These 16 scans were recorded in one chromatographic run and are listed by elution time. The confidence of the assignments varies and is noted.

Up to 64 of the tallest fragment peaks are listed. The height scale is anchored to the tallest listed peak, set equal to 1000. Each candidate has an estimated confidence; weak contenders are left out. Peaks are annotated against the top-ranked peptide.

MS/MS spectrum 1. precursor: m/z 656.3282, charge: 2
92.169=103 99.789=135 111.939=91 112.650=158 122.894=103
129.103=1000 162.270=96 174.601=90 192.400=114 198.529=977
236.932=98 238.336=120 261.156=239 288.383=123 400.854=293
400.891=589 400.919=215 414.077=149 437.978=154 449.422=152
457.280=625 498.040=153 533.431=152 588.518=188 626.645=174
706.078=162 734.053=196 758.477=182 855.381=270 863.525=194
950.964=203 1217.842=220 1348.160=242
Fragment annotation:
m/z 261.16: y3
m/z 457.28: y5
m/z 855.38: b7
m/z 129.10: y1-H2O
Assignment: KTVC[Carbamidomethyl]NDHPVGGK 0.60; or other 0.40
Precursor neutral mass: 1310.642 Da

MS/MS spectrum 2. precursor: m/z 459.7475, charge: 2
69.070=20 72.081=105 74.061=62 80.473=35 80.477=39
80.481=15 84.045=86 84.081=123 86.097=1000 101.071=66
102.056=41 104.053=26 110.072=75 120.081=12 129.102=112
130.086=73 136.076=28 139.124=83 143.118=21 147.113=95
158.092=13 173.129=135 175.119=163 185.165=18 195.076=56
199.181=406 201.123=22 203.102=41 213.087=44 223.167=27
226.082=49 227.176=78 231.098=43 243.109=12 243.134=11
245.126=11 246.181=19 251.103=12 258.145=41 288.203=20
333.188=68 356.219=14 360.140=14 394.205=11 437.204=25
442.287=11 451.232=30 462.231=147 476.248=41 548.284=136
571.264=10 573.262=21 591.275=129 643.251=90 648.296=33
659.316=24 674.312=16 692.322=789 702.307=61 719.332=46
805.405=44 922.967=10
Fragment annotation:
m/z 175.12: y1
m/z 333.19: y3
m/z 462.23: y4
m/z 591.28: y5
m/z 692.32: y6
m/z 805.41: y7
m/z 227.18: b2
m/z 158.09: y1-NH3
m/z 245.13: y2-NH3
m/z 573.26: y5-H2O
m/z 674.31: y6-H2O
m/z 394.21: y7-H2O++
m/z 199.18: a2
m/z 451.23: p-NH3++
m/z 203.10: internal TE-CO
m/z 213.09: internal TE-H2O
m/z 231.10: internal TE
m/z 360.14: internal TEE
m/z 74.06: imm T
m/z 84.05: imm E-H2O
m/z 86.10: imm L/I
m/z 102.06: imm E
Assignment: LITEEASR 0.99
Precursor error: -1.5 ppm; Protein match: Isocitrate dehydrogenase [NAD] subunit, mitochondrial (A0A3Q0KUU4); Position in protein: 162-169; Taxon: Schistosoma mansoni; Precursor neutral mass: 917.480 Da

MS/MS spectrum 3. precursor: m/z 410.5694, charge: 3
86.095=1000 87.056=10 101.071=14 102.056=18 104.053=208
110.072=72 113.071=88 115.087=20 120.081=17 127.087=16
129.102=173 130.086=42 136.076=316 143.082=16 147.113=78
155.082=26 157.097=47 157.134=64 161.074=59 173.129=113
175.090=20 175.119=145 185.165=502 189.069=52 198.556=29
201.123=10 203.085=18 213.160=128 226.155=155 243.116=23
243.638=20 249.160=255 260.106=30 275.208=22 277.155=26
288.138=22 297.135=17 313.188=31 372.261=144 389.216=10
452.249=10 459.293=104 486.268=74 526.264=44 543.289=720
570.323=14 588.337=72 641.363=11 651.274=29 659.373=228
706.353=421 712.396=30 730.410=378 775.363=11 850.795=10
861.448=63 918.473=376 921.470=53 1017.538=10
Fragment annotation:
m/z 147.11: y1
m/z 275.21: y2
m/z 372.26: y3
m/z 459.29: y4
m/z 588.34: y5
m/z 659.37: y6
m/z 730.41: y7
m/z 861.45: y8
m/z 918.47: y9
m/z 1017.54: y10
m/z 213.16: b2
m/z 129.10: y1-H2O
m/z 130.09: y1-NH3
m/z 570.32: y5-H2O
m/z 641.36: y6-H2O
m/z 712.40: y7-H2O
m/z 185.17: a2
m/z 115.09: internal AA-CO
m/z 143.08: internal AA
m/z 157.10: internal VG
m/z 161.07: internal GM-CO
m/z 175.09: internal MA-CO
m/z 189.07: internal GM
m/z 203.09: internal MA
m/z 226.16: internal PK
m/z 260.11: internal GMA
m/z 288.14: internal VGM
m/z 313.19: internal SPK
m/z 86.10: imm L/I
m/z 102.06: imm E
m/z 104.05: imm M
Assignment: VIVGMAAESPKK 0.99
Precursor error: +1.2 ppm; Protein match: Dehydrogenase/reductase SDR family member 1 (A0A5K4F1L1); Position in protein: 248-259; Taxon: Schistosoma mansoni; Precursor neutral mass: 1228.686 Da

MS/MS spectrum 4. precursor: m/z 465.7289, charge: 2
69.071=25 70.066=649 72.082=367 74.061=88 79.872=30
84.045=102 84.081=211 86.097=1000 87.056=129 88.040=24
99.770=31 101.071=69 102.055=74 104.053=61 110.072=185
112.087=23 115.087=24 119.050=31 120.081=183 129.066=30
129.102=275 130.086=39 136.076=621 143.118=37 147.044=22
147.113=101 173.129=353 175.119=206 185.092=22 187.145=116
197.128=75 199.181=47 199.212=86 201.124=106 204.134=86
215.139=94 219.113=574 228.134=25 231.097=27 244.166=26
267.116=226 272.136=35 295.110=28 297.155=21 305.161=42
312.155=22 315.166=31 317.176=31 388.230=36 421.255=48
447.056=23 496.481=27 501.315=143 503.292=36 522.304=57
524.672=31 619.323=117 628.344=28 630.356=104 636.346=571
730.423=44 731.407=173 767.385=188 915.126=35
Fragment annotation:
m/z 175.12: y1
m/z 421.26: y3
m/z 522.30: y4
m/z 636.35: y5
m/z 767.39: y6
m/z 295.11: b2
m/z 305.16: y2-NH3
m/z 619.32: y5-NH3
m/z 267.12: a2
m/z 297.16: internal NTV-H2O
m/z 315.17: internal NTV
m/z 72.08: imm V
m/z 74.06: imm T
m/z 87.06: imm N
m/z 104.05: imm M
m/z 112.09: imm R-NH3
m/z 120.08: imm F
m/z 136.08: imm Y
Assignment: YMNTVFR 0.99
Precursor error: +0.3 ppm; Protein match: RING-type E3 ubiquitin transferase (A0A3Q0KQU2); Position in protein: 270-276; Taxon: Schistosoma mansoni; Precursor neutral mass: 929.443 Da
Probable co-eluting peptide: SLTELVNR/2 at m/z 466.27, with b2 201.12, y3 388.23, y4 501.32, y5 630.36, y6 731.41

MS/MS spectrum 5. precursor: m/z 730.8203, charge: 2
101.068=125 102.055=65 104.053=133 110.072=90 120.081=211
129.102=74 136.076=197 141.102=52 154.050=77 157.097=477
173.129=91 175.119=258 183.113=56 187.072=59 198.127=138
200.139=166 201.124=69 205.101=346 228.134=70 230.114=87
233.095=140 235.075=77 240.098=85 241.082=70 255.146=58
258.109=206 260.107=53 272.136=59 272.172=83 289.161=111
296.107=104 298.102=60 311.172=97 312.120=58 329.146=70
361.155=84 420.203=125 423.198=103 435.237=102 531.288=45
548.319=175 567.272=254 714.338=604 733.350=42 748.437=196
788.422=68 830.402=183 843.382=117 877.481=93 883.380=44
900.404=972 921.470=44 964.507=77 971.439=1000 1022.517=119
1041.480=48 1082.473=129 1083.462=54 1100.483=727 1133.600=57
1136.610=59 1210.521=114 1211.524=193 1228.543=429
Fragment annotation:
m/z 175.12: y1
m/z 289.16: y2
m/z 420.20: y3
m/z 567.27: y4
m/z 714.34: y5
m/z 843.38: y6
m/z 900.40: y7
m/z 971.44: y8
m/z 1100.48: y9
m/z 1228.54: y10
m/z 233.10: b2
m/z 361.16: b3
m/z 272.14: y2-NH3
m/z 883.38: y7-NH3
m/z 1082.47: y9-H2O
m/z 1083.46: y9-NH3
m/z 1210.52: y10-H2O
m/z 1211.52: y10-NH3
m/z 205.10: a2
m/z 187.07: internal GE
m/z 230.11: internal QE-CO
m/z 240.10: internal QE-H2O
m/z 258.11: internal QE
m/z 260.11: internal MQ
m/z 329.15: internal QEA
m/z 102.06: imm E
m/z 104.05: imm M
m/z 120.08: imm F
Assignment: TMQEAGEFFMNR 0.99
Precursor error: +2.5 ppm; Protein match: Adenylyl cyclase-associated protein (G4LVI8); Position in protein: 156-167; Taxon: Schistosoma mansoni; Precursor neutral mass: 1459.626 Da

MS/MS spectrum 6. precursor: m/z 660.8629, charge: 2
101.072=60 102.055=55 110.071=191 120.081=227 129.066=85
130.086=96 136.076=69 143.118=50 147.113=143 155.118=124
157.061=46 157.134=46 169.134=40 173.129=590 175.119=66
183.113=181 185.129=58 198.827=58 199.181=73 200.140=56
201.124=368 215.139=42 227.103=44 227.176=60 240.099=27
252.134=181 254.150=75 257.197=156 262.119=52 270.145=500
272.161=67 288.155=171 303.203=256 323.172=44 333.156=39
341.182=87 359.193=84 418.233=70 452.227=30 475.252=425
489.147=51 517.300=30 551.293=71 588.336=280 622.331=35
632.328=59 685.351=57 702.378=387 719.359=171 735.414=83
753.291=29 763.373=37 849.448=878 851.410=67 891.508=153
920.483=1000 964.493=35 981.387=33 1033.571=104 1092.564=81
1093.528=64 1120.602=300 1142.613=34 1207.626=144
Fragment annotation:
m/z 147.11: y1
m/z 303.20: y3
m/z 418.23: y4
m/z 475.25: y5
m/z 588.34: y6
m/z 702.38: y7
m/z 849.45: y8
m/z 920.48: y9
m/z 1033.57: y10
m/z 1120.60: y11
m/z 1207.63: y12
m/z 201.12: b2
m/z 288.16: b3
m/z 130.09: y1-NH3
m/z 685.35: y7-NH3
m/z 183.11: b2-H2O
m/z 270.15: b3-H2O
m/z 173.13: a2
m/z 157.13: internal LA-CO
m/z 185.13: internal LA
m/z 254.15: internal SLA-H2O
m/z 262.12: internal FN
m/z 272.16: internal SLA
m/z 333.16: internal AFN
m/z 359.19: internal SSLA
m/z 120.08: imm F
Assignment: LSSLAFNIGDGVK 0.99
Precursor error: +2.1 ppm; Protein match: O-acyltransferase (Membrane bound) domain containing protein, putative (G4M1H9); Position in protein: 126-138; Taxon: Schistosoma mansoni; Precursor neutral mass: 1319.711 Da

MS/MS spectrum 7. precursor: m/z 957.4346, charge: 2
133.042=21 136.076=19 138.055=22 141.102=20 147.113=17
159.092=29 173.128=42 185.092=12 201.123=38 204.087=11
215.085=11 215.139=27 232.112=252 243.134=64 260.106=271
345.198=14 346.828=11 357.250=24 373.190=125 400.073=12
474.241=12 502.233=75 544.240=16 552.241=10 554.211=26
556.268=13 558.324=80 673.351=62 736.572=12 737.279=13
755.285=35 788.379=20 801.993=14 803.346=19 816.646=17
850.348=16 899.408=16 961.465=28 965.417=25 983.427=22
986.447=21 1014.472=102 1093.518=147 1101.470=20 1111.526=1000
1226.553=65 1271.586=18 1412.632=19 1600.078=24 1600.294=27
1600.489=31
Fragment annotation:
m/z 147.11: y1
m/z 357.25: y3
m/z 558.32: y6
m/z 673.35: y7
m/z 788.38: y8
m/z 1014.47: y10
m/z 1111.53: y11
m/z 556.27: y11++
m/z 1226.55: y12
m/z 1412.63: y13
m/z 260.11: b2
m/z 373.19: b3
m/z 502.23: b4
m/z 803.35: b6
m/z 899.41: y9-H2O
m/z 1093.52: y11-H2O
m/z 133.04: a1
m/z 232.11: a2
m/z 345.20: a3
m/z 474.24: a4
m/z 185.09: internal SP
m/z 215.14: internal LE-CO
m/z 243.13: internal LE
m/z 544.24: internal LEWD
m/z 554.21: internal PPEDD
m/z 159.09: imm W
Assignment: C[Carbamidomethyl]VLEWDPPEDDGGSPIK 0.99
Precursor error: +1.8 ppm; Precursor neutral mass: 1912.855 Da

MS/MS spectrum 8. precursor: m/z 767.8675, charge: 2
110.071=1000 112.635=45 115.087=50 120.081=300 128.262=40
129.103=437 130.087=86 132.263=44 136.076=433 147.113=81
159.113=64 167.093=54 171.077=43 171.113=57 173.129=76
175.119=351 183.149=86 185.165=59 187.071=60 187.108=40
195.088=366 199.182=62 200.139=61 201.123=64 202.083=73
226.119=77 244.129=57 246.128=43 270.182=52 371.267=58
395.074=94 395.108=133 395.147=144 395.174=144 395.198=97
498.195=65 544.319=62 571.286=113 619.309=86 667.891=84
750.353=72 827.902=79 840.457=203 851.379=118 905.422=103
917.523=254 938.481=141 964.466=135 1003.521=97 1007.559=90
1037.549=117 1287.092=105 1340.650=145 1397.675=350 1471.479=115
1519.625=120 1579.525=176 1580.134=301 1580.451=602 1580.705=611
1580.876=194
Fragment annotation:
m/z 175.12: y1
m/z 938.48: y7
m/z 1037.55: y8
m/z 1340.65: y11
m/z 1397.68: y12
m/z 195.09: b2
m/z 498.20: b5
m/z 167.09: a2
m/z 110.07: imm H
m/z 136.08: imm Y
Assignment: HGSTDVIQYLMDR 0.90
Precursor error: -2.7 ppm; Protein match: Aminopeptidase (A0A3Q0KJ48); Position in protein: 716-728; Taxon: Schistosoma mansoni; Precursor neutral mass: 1533.720 Da

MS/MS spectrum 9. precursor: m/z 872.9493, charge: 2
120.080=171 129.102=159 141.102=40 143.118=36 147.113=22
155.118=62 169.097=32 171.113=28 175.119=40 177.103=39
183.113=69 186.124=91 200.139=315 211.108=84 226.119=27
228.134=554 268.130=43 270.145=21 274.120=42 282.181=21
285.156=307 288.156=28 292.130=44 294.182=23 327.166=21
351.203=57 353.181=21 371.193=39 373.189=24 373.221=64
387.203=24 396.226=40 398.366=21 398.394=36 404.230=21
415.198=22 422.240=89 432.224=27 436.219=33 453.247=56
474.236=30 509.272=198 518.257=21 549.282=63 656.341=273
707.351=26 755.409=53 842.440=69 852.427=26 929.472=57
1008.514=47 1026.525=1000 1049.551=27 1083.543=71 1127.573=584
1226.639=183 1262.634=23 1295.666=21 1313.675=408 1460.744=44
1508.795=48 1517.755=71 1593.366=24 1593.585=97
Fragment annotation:
m/z 147.11: y1
m/z 294.18: y2
m/z 351.20: y3
m/z 422.24: y4
m/z 509.27: y5
m/z 656.34: y6
m/z 755.41: y7
m/z 842.44: y8
m/z 929.47: y9
m/z 1026.53: y10
m/z 1127.57: y11
m/z 1226.64: y12
m/z 1313.68: y13
m/z 1460.74: y14
m/z 1517.76: y15
m/z 228.13: b2
m/z 285.16: b3
m/z 432.22: b4
m/z 129.10: y1-H2O
m/z 404.23: y4-H2O
m/z 1008.51: y10-H2O
m/z 1295.67: y13-H2O
m/z 211.11: b2-NH3
m/z 268.13: b3-NH3
m/z 415.20: b4-NH3
m/z 200.14: a2
m/z 143.12: internal LG-CO
m/z 171.11: internal LG
m/z 270.15: internal SVT-H2O
m/z 274.12: internal GFS-H2O
m/z 288.16: internal SVT
m/z 292.13: internal GFS
m/z 371.19: internal PSSV
m/z 518.26: internal PSSVF
m/z 120.08: imm F
Assignment: NLGFSVTPSSVFSAGFK 0.99
Precursor error: +0.5 ppm; Protein match: Glucosidase II subunit alpha (G4M039); Position in protein: 942-958; Taxon: Schistosoma mansoni; Precursor neutral mass: 1743.884 Da

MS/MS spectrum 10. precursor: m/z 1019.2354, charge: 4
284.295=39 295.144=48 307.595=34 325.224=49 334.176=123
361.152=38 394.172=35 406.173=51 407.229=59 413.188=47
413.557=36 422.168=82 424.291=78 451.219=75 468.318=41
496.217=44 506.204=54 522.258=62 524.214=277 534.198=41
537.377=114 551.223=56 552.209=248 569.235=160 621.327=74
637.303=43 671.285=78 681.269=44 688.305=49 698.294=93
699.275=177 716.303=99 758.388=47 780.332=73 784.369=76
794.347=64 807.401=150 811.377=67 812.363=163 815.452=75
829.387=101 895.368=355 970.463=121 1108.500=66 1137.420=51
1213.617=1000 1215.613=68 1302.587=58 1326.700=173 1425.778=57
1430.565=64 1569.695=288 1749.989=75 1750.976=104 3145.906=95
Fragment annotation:
m/z 407.23: y3
m/z 522.26: y4
m/z 621.33: y5
m/z 758.39: y6
m/z 1213.62: y11
m/z 1326.70: y12
m/z 1425.78: y13
m/z 1749.99: y16
m/z 334.18: b3
m/z 1430.57: b12
m/z 1137.42: b10-H2O
m/z 325.22: internal PKV
m/z 424.29: internal PKVV
m/z 524.21: internal M[Oxidation]TQF
m/z 537.38: internal PKVVI
Assignment: IYGAEEEDM[Oxidation]TQFPMFQFEDPKVVIPASSLHVDYPK 0.70; or IYGAEEEDMTQFPM[Oxidation]FQFEDPKVVIPASSLHVDYPK 0.15
The doubt is over which residue is modified.
Protein match: ATP synthase-coupling factor 6, mitochondrial (A0A3Q0KUT8); Position in protein: 80-114; Taxon: Schistosoma mansoni; Precursor neutral mass: 4072.912 Da

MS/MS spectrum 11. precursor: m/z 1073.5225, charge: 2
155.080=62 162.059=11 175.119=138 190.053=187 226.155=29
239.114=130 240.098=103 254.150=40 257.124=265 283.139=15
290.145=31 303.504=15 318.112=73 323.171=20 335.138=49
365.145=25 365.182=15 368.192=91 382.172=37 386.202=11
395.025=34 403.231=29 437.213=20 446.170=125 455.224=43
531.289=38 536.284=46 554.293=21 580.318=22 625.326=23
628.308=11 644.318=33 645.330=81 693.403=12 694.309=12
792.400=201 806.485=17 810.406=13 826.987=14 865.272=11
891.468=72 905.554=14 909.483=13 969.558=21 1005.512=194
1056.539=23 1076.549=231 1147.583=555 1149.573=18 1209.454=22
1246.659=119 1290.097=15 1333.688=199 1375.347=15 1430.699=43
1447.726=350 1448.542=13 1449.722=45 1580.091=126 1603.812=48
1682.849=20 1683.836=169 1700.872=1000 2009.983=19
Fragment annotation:
m/z 175.12: y1
m/z 290.15: y2
m/z 403.23: y3
m/z 531.29: y4
m/z 645.33: y5
m/z 792.40: y6
m/z 891.47: y7
m/z 1005.51: y8
m/z 1076.55: y9
m/z 1147.58: y10
m/z 1246.66: y11
m/z 1333.69: y12
m/z 1447.73: y13
m/z 1603.81: y15
m/z 1700.87: y16
m/z 190.05: b1
m/z 318.11: b2
m/z 446.17: b3
m/z 386.20: y3-NH3
m/z 628.31: y5-NH3
m/z 1430.70: y13-NH3
m/z 1682.85: y16-H2O
m/z 1683.84: y16-NH3
m/z 382.17: b3-CH4SO
m/z 162.06: a1
m/z 155.08: internal PG
m/z 254.15: internal PGV
m/z 257.12: internal QQ
m/z 283.14: internal QPG
m/z 368.19: internal PGVN
m/z 455.22: internal PGVNS
m/z 554.29: internal PGVNSV
Assignment: [Acetyl]-M[Oxidation]QQPGVNSVAANVFNQIDR 0.99
Precursor error: +1.5 ppm; Protein match: Putative programmed cell death protein (A0A3Q0KMJ7); Position in protein: 1-19; Taxon: Schistosoma mansoni; Precursor neutral mass: 2145.030 Da

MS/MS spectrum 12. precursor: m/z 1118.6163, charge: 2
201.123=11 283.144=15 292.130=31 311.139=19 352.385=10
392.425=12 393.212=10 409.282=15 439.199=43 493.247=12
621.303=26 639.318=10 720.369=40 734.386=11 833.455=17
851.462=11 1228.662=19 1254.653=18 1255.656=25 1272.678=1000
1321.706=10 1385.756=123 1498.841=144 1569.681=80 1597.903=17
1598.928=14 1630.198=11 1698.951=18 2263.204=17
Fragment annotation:
m/z 1272.68: y12
m/z 1385.76: y13
m/z 1498.84: y14
m/z 1597.90: y15
m/z 1698.95: y16
m/z 311.14: b2
m/z 439.20: b3
m/z 639.32: b5
m/z 851.46: b7
m/z 1254.65: y12-H2O
m/z 1255.66: y12-NH3
m/z 621.30: b5-H2O
m/z 720.37: b6-H2O
m/z 833.46: b7-H2O
m/z 283.14: a2
m/z 201.12: internal VT
m/z 292.13: internal YQ
Assignment: FYQVTVLIPPEITTIGTSTR 0.90
Precursor error: +1.3 ppm; Protein match: Hemicentin-1 (A0A5K4FDL1); Position in protein: 1229-1248; Taxon: Schistosoma mansoni; Precursor neutral mass: 2235.218 Da

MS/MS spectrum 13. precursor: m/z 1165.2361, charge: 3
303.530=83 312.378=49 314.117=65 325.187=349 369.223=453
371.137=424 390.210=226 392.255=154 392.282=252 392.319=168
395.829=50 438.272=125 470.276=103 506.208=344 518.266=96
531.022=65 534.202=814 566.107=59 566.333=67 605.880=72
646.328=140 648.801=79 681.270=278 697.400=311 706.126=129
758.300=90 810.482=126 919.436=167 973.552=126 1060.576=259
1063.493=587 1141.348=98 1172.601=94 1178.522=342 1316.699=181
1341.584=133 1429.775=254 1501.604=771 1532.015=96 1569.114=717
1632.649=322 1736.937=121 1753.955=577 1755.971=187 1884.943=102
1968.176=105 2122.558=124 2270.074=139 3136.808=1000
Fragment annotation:
m/z 369.22: y3
m/z 470.28: y4
m/z 697.40: y6
m/z 810.48: y7
m/z 973.55: y8
m/z 1060.58: y9
m/z 1316.70: y11
m/z 1429.78: y12
m/z 1753.96: y15
m/z 1736.94: y15-NH3
m/z 325.19: internal PQV
m/z 438.27: internal IPQV
Assignment: ASDVDGFC[Carbamidomethyl]SSTGENSLIPQVLQQSYILNTPPR 0.90
Precursor error: +1.0 ppm; Protein match: ER membrane protein complex subunit 1 (A0A3Q0KBM3); Position in protein: 956-987; Taxon: Schistosoma mansoni; Precursor neutral mass: 3492.686 Da

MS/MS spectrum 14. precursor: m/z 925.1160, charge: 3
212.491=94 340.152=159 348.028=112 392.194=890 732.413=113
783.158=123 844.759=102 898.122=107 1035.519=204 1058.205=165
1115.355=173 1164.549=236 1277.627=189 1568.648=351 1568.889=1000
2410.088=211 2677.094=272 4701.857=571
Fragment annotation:
m/z 732.41: y6
m/z 1035.52: y9
m/z 1164.55: y10
m/z 1277.63: y11
m/z 340.15: b3
Assignment: [Gln->pyro-Glu]-QLDLSYQYNQFLIESSETANWIK 0.60; or other 0.40
Precursor neutral mass: 2772.326 Da

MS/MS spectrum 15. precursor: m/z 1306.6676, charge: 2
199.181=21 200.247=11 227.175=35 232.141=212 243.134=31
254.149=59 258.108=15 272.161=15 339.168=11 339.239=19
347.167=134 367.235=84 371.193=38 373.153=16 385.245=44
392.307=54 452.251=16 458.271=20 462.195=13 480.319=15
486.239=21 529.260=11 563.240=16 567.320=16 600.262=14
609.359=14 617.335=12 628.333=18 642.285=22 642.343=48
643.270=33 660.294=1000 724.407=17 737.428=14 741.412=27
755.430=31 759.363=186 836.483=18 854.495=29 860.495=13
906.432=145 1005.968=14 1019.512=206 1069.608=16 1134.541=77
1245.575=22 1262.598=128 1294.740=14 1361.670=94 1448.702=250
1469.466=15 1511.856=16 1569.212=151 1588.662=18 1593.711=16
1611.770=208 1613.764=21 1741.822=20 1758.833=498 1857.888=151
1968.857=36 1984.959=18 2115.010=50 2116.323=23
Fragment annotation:
m/z 232.14: y2
m/z 347.17: y3
m/z 462.20: y4
m/z 563.24: y5
m/z 660.29: y6
m/z 759.36: y7
m/z 906.43: y8
m/z 1019.51: y9
m/z 1134.54: y10
m/z 1262.60: y11
m/z 1361.67: y12
m/z 1448.70: y13
m/z 1611.77: y14
m/z 1758.83: y15
m/z 1857.89: y16
m/z 2115.01: y18
m/z 227.18: b2
m/z 385.25: b4
m/z 755.43: b7
m/z 854.50: b8
m/z 642.29: y6-H2O
m/z 643.27: y6-NH3
m/z 1245.58: y11-NH3
m/z 1741.82: y15-NH3
m/z 367.24: b4-H2O
m/z 480.32: b5-H2O
m/z 609.36: b6-H2O
m/z 836.48: b8-H2O
m/z 199.18: a2
m/z 243.13: internal IE
m/z 254.15: internal LGT-H2O
m/z 258.11: internal EQ
m/z 272.16: internal LGT
m/z 371.19: internal IEQ
Assignment: LLGTIEQVFYSVQDLFVPTDDGR 0.99
Precursor error: +1.4 ppm; Protein match: Rab GDP dissociation inhibitor (G4VC26); Position in protein: 376-398; Taxon: Schistosoma mansoni; Precursor neutral mass: 2611.321 Da

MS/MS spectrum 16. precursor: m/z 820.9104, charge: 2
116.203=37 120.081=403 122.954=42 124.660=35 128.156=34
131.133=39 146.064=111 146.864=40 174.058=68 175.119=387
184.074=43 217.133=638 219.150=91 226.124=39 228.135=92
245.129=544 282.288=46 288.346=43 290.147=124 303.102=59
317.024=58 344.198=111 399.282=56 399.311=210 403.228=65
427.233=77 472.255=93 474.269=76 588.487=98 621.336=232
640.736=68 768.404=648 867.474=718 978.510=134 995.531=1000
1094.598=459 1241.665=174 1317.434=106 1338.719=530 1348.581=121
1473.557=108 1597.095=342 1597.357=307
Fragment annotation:
m/z 175.12: y1
m/z 290.15: y2
m/z 403.23: y3
m/z 474.27: y4
m/z 621.34: y5
m/z 768.40: y6
m/z 867.47: y7
m/z 995.53: y8
m/z 1094.60: y9
m/z 1241.67: y10
m/z 1338.72: y11
m/z 174.06: b1
m/z 303.10: b2
m/z 978.51: y8-NH3
m/z 146.06: a1
m/z 217.13: internal PF-CO
m/z 228.14: internal VQ
m/z 245.13: internal PF
m/z 344.20: internal PFV
m/z 472.26: internal PFVQ
m/z 120.08: imm F
Assignment: [Acetyl]-MEPFVQVFFAIDR 0.99
Precursor error: -0.4 ppm; Protein match: Sm 20.8 (Sm 20.8, P91804); Position in protein: 1-13; Taxon: Schistosoma mansoni; Precursor neutral mass: 1639.806 Da

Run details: The sample was taken from Schistosoma mansoni. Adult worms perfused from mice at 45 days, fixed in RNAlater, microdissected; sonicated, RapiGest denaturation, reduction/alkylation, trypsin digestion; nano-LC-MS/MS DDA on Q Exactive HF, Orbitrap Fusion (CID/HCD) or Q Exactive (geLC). The sample: material: esophageal fragment; time: adult, 45 days after mouse infection. The digesting enzyme was trypsin.